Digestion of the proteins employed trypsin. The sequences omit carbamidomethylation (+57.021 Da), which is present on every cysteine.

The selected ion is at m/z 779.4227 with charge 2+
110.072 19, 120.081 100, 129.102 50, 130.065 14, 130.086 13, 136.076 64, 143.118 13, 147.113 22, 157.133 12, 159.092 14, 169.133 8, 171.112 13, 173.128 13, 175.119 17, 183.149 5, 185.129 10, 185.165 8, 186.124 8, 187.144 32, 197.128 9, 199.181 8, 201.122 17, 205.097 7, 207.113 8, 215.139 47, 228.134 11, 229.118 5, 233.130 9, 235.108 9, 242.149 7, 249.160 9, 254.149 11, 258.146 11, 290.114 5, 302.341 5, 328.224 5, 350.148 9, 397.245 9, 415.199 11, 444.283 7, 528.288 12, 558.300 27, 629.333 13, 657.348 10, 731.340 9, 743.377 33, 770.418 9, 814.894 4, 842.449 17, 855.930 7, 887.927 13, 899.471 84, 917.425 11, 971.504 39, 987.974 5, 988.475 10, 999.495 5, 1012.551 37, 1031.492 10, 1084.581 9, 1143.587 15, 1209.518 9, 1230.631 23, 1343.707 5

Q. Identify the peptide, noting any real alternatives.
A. TLLSMIGVNAPANTR
Est. probability: 99%

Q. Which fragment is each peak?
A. y_1 (175.119); a_2 (187.144); b_2-H2O (197.128); b_2 (215.139); b_3 (328.224); b_4-H2O (397.245); b_5-H2O (528.288); y_5 (558.300); y_6 (629.333); y_7 (743.377); prec-H2O++ (770.418); y_8 (842.449); y_9 (899.471); y_10 (1012.551); y_11 (1143.587); y_12 (1230.631); y_13 (1343.707)

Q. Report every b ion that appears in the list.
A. b2 and b3.

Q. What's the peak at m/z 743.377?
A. The m/z 743.377 peak is y_7, meaning the last 7 residues (NAPANTR), charge 1+.

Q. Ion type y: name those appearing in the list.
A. y1, y5, y6, y7, y8, y9, y10, y11, y12 and y13.

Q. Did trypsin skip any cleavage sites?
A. Missed sites: 0.